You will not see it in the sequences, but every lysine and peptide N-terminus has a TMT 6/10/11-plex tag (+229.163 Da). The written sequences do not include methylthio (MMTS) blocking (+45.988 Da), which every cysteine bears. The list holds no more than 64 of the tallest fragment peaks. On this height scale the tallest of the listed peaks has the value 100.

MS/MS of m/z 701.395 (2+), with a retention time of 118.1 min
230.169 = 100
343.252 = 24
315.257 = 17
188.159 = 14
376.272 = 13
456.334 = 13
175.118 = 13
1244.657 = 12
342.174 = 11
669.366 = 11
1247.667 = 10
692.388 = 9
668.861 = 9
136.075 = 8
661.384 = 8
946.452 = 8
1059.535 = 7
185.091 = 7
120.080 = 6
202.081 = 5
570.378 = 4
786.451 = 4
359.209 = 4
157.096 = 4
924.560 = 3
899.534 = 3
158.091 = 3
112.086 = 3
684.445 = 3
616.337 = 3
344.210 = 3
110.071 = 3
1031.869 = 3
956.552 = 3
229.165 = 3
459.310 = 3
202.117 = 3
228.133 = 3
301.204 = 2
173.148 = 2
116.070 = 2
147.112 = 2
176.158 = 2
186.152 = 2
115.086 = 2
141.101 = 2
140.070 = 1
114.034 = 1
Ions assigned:
imm(R-NH3) 112.086
y(1)-NH3 158.091
y(1) 175.118
whole tag 230.169
a(1) 315.257
y(3)-NH3 342.174
b(1) 343.252
b(2) 456.334
b(3) 570.378
y(6) 616.337
prec-H2O++ 692.388
b(5) 786.451
b(6) 899.534
y(9) 946.452
b(7) 956.552
y(10) 1059.535
Rank 1: LINSELGSPSR
Match confidence: secure, 99%
Molecular formula: C57[13C]4H105N16[15N]O20
Monoisotopic mass: 1400.7826 Da
Cleavages seen: 7 of 10
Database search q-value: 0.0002

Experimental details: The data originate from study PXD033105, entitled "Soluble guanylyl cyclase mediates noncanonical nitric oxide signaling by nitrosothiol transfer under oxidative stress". Species in the dataset: Mus musculus and Rattus norvegicus. For digestion, trypsin was used. Mass spectrometer: Q Exactive HF.